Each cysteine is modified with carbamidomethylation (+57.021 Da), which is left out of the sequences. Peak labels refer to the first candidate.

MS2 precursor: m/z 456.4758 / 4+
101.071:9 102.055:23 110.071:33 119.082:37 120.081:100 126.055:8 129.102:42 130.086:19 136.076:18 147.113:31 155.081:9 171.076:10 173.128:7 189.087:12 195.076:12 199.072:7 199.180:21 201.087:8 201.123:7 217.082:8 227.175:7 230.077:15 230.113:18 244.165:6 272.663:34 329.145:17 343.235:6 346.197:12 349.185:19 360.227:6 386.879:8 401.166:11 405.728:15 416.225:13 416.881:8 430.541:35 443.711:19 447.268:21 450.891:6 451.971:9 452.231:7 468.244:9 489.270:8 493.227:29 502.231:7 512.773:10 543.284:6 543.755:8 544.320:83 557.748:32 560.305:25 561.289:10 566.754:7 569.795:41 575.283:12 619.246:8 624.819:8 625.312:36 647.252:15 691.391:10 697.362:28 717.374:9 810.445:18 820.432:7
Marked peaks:
147.113	y1 +K
447.268	y4 +SRG
544.320	y5 +P
272.663	y5²⁺
691.391	y6 +F
346.197	y6²⁺
820.432	y7 +E
386.879	y11³⁺
217.082	b2 +ES
502.231	b10²⁺
566.754	b11²⁺ +E
129.102	y1-H2O
130.086	y1-NH3
199.072	b2-H2O
647.252	b6-H2O
401.166	b8-H2O²⁺
493.227	b10-H2O²⁺
557.748	b11-H2O²⁺
102.055	a1
189.087	a2
451.971	parent-H2O⁴⁺
155.081	PG internal
201.087	AE internal
468.244	PGIAE internal
110.071	imm(H)
120.081	imm(F)
Ranking:
1. ESSSHHPGIAEFPSRGK	probable
PTMs: none | Chemical formula: C78H119N25O26 | Monoisotopic mass: 1821.8758 Da | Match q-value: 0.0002 | From protein: Fibrinogen alpha chain (FGA, P02671) | Residues: 559-575 | Organism: Homo sapiens | Neutral mass: 1821.874 Da | Residues whose order the peaks leave open: E1-S2, S3-H6, P7-A10, S14-G16

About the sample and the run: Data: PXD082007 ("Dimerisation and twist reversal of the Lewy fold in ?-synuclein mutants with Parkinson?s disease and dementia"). The biological material was derived from Homo sapiens. The proteins underwent trypsin digestion. Fragmentation technique: HCD.